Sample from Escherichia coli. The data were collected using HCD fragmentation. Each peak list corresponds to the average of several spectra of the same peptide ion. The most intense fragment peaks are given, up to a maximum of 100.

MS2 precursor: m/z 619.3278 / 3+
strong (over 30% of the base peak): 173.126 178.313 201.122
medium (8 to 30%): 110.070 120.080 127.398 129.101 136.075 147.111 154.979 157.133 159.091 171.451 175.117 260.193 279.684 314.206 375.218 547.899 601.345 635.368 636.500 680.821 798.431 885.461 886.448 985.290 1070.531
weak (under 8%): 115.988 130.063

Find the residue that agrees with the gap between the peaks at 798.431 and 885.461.
Observed difference: 87.030. Matching residue: serine (S). Residue mass: 87.032.

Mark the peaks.
Imm-F 120.080; y(1)-H2O 129.101; Imm-Y 136.075; y(1) 147.111; a(2) 173.126; b(2) 201.122; y(2) 260.193; b(3) 314.206; y(3) 375.218; y(5) 635.368; y(6) 798.431; y(7) 885.461; y(9) 1070.531

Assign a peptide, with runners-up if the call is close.
1. SLLLTEEGQSYFLDIK | 99%

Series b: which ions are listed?
b2 and b3.

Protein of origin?
Glycine cleavage system transcriptional activator (gcvA, P0A9F6), residues 59 to 74.